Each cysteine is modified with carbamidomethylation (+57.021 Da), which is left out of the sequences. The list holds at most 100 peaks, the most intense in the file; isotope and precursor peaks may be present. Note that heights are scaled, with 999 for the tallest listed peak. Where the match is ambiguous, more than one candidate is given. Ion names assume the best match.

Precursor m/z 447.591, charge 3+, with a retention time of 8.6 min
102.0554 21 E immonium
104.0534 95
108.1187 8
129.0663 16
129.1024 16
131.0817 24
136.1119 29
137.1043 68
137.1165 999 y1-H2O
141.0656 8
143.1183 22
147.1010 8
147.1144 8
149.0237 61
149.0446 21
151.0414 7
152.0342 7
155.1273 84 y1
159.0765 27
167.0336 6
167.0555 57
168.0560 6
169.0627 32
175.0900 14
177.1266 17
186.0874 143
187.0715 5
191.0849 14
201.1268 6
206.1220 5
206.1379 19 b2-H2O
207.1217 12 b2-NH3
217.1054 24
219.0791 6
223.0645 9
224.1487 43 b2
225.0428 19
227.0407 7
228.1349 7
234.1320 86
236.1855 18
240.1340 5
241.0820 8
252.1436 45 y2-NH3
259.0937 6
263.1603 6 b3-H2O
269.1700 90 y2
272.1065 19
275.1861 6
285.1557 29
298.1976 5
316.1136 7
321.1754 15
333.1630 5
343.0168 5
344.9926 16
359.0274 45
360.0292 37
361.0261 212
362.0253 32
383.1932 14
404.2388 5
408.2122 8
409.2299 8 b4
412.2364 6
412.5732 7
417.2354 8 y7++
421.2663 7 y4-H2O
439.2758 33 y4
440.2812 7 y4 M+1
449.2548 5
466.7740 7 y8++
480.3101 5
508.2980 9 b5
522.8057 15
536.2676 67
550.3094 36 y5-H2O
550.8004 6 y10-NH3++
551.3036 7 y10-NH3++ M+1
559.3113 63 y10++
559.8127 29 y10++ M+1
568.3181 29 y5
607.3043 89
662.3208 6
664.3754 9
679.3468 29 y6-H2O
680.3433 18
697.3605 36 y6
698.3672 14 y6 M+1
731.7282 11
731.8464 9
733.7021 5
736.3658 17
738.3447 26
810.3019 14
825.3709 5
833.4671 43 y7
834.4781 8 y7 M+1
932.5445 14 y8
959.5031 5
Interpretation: SK[Label:13C(6)15N(2)]GQVK[Label:13C(6)15N(2)]EEGINK[Label:13C(6)15N(2)]
Confidence: very high, 99%
Bond coverage: 8 of 11; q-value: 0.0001; Protein's organism: Homo sapiens; Observed mass: 1339.751 Da; Residues the ladder does not order: S1-K2, G3-Q4, G9-I10

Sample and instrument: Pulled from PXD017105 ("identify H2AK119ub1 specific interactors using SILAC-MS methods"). Sampled organism(s): Homo sapiens. Sample details: strain: HEK293T; material: nuclear extract pull-down; extract: mononucleosome pull-down, in-gel digest; bait: H2AK119ub1 mononucleosome and unmodified H2A mononucleosome mixed. The peptides result from digestion with trypsin. The measurements used Q Exactive as the mass spectrometer and HCD for fragmentation.